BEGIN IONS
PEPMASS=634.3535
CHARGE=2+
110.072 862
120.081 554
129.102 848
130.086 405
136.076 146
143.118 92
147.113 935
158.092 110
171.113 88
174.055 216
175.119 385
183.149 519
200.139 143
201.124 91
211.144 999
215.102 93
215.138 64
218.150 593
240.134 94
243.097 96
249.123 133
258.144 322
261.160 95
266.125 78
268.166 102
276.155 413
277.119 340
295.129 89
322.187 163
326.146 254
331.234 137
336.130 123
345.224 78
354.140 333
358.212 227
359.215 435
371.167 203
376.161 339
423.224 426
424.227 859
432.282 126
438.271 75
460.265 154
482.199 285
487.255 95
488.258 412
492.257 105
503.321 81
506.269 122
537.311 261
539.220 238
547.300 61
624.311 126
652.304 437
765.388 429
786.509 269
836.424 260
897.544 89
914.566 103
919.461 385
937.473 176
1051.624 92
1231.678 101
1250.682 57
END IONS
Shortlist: {"(+27.99)-TSHQGLLATIAK": "85%"}
Modifications: formylation on the N-terminus
Elemental formula: C55H94N16O18
Calculated monoisotopic mass: 1266.6932 Da
Precursor mass error: -0.6 ppm
Matched intensity: 46%
Bonds covered: 10 of 11
Source protein: ATP synthase subunit alpha (LOC118265881, A0A2H1W1X7)
Observed mass: 1266.692 Da
Order not fixed by the main ion series: T1-S2
Explained peaks:
- 110.072: H immonium
- 129.102: y1-H2O+
- 130.086: y1-NH3+
- 147.113: y1+
- 200.139: y2-H2O+
- 201.124: y2-NH3+
- 218.150: y2+
- 326.146: a3+
- 331.234: y3+
- 336.130: b3-H2O+
- 354.140: b3+
- 432.282: y4+
- 482.199: b4+
- 503.321: y5+
- 539.220: b5+
- 624.311: a6+
- 652.304: b6+
- 765.388: b7+
- 786.509: y8+
- 836.424: b8+
- 897.544: y9-NH3+
- 914.566: y9+
- 919.461: b9-H2O+
- 937.473: b9+
- 1051.624: y10+

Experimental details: Species in the dataset: Spodoptera frugiperda and Trichoplusia ni. Sample conditions: strain: Sf21; material: cells; extract: tryptic peptides, high pH reversed-phase prefractionated; method: MaxQuant Andromeda peak list, HCD FTMS. Proteolytic enzyme: trypsin. Multiply charged fragments may be listed at their singly charged m/z, since the data were charge-deconvoluted.